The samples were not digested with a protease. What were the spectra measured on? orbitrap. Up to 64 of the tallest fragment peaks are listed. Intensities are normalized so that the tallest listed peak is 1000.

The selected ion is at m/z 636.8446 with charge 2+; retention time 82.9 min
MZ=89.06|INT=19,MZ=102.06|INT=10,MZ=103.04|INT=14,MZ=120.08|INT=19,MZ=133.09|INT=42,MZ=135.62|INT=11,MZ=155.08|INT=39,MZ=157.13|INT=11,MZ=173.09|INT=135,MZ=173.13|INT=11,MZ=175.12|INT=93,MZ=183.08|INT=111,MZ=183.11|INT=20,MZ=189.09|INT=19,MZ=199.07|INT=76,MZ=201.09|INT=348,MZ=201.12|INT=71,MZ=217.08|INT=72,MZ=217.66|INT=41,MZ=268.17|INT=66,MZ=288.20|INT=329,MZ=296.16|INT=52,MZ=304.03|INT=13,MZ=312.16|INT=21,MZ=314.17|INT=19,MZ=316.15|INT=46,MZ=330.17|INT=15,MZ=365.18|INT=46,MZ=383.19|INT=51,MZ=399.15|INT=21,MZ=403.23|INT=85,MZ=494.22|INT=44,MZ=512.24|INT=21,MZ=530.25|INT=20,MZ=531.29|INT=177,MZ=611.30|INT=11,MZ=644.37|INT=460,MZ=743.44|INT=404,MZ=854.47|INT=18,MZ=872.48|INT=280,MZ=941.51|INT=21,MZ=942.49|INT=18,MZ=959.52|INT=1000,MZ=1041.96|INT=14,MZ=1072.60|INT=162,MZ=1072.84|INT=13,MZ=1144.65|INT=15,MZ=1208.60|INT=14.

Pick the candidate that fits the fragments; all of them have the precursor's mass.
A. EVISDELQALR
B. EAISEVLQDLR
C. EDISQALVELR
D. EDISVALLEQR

Answer: B, EAISEVLQDLR. Totals of matched b and y ions: 2 for A, 12 for B, 2 for C and 1 for D.

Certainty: firm
Matched peaks:
mz,ion
102.06,a(1)
173.09,a(2)
173.13,IS-CO internal
175.12,y(1)
183.08,b(2)-H2O
183.11,IS-H2O internal
189.09,SE-CO internal
199.07,SE-H2O internal
201.09,b(2)
201.12,IS internal
217.08,SE internal
288.20,y(2)
296.16,b(3)-H2O
312.16,ISE-H2O internal
314.17,b(3)
316.15,SEV internal
330.17,ISE internal
383.19,b(4)-H2O
403.23,y(3)
512.24,b(5)-H2O
530.25,b(5)
531.29,y(4)
611.30,b(6)-H2O
644.37,y(5)
743.44,y(6)
854.47,y(7)-H2O
872.48,y(7)
941.51,y(8)-H2O
942.49,y(8)-NH3
959.52,y(8)
1072.60,y(9)